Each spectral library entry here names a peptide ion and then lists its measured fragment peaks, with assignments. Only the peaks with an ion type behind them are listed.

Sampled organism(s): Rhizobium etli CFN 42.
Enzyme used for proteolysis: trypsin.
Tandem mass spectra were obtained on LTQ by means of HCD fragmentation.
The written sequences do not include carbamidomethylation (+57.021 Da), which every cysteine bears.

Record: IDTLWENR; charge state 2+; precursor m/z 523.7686
175.120	32	y1
201.124	21	a2
229.119	39	b2
289.163	18	y2
312.157	19	b3-18
330.167	25	b3
418.206	17	y3
604.286	100	y4
717.370	26	y5
818.418	58	y6
915.433	14	y7-18
933.447	53	y7
Probability: 99%

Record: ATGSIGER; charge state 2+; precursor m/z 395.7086
131.082	2	int TG-28
141.067	1	int TG-18
145.098	29	a2
155.082	6	b2-18
158.093	3	y1-17
159.077	5	int TG
173.093	16	b2
175.120	14	y1
187.072	1	int GE
212.104	6	b3-18
228.099	2	int TGS-18
237.639	1	y4^2+
246.110	2	int TGS
272.149	1	y5-18^2+
287.137	1	y2-17
299.136	3	b4-18
300.660	2	y6-18^2+
304.163	3	y2
317.147	1	b4
344.158	7	y3-17
351.185	3	y7-18^2+
361.185	37	y3
457.242	2	y4-17
474.269	17	y4
543.289	1	y5-18
561.302	20	y5
600.313	7	y6-18
601.299	3	y6-17
618.323	100	y6
701.361	3	y7-18
719.371	11	y7
Probability: 99%

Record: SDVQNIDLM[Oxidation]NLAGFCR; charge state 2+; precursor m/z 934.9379
120.081	7	immonium F
175.120	40	y1
200.140	9	int VQ-28
203.068	10	b2
228.135	31	int VQ
243.110	18	int QN
302.136	19	b3
335.151	25	y2
342.179	10	int VQN
430.195	17	b4
482.224	10	y3
527.211	22	b5-17
539.242	58	y4
544.239	23	b5
610.279	52	y5
640.297	10	b6-17
657.323	14	b6
723.363	16	y6
837.416	26	y7
920.444	19	y8-64
984.444	32	y8
1033.532	31	y9-64
1097.528	27	y9
1148.557	100	y10-64
1212.555	92	y10
1261.641	26	y11-64
1325.642	22	y11
1375.684	34	y12-64
1422.656	7	y12-17
1439.683	30	y12
Probability: 99%

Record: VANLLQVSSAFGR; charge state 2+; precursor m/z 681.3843
120.082	13	immonium F
171.114	13	b2
175.120	28	y1
285.157	52	b3
299.173	14	int ANL
341.220	9	int NLL
370.247	16	a4
398.241	21	b4
412.257	9	int ANLL
511.326	9	b5
537.281	12	y5
624.313	52	y6
723.381	46	y7
833.429	8	y8-18
834.414	12	y8-17
851.441	100	y8
964.525	75	y9
1077.609	19	y10
1191.657	9	y11
Probability: 99%